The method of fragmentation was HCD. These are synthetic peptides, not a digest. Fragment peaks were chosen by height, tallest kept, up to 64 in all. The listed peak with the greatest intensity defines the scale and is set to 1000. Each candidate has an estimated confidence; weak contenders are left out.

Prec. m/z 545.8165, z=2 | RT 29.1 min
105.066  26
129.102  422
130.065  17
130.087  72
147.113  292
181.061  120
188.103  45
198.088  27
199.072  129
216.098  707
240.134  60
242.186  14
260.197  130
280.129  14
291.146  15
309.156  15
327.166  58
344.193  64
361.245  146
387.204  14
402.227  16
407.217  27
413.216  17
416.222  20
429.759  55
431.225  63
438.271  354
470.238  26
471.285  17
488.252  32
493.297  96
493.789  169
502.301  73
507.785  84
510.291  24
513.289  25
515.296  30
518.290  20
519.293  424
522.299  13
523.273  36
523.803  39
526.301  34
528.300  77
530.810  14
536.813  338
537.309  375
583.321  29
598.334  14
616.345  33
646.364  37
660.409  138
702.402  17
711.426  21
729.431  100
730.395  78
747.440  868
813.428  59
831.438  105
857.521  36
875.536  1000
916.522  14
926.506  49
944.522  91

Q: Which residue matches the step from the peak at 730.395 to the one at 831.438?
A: The gap equals 101.043 and corresponds to threonine (T), which has a residue mass of 101.048.

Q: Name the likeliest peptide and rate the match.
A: SQKSLWTIK
Confidence: 99%
Other possibilities: none

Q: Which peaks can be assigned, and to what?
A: 129.10 (y1-H2O) | 130.09 (y1-NH3) | 147.11 (y1) | 188.10 (a2) | 198.09 (b2-H2O) | 199.07 (b2-NH3) | 216.10 (b2) | 242.19 (y2-H2O) | 260.20 (y2) | 327.17 (b3-NH3) | 344.19 (b3) | 361.25 (y3) | 387.20 (int(SLW)) | 407.22 (b7-H2O++) | 413.22 (b4-H2O) | 416.22 (b7++) | 429.76 (y7-NH3++) | 431.23 (b4) | 438.27 (y7++) | 488.25 (int(SLWT)) | 493.30 (y8-H2O++) | 493.79 (y8-NH3++) | 502.30 (y8++) | 515.30 (int(KSLW)) | 526.30 (b5-H2O) | 536.81 (precursor-H2O++) | 537.31 (precursor-NH3++) | 660.41 (y5) | 729.43 (y6-H2O) | 730.40 (b6) | 747.44 (y6) | 813.43 (b7-H2O) | 831.44 (b7) | 857.52 (y7-H2O) | 875.54 (y7) | 916.52 (a8) | 926.51 (b8-H2O) | 944.52 (b8)

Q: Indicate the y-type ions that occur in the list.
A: y1, y2, y3, y5, y6, y7 and y8.

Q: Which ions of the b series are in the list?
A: b2, b3, b4, b6, b7 and b8.

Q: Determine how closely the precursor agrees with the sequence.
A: The calculated m/z is 545.8164, so the error is +0.2 ppm.

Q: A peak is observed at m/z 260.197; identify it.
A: The signal at m/z 260.197 corresponds to y2, namely the last 2 residues (IK), charge 1+.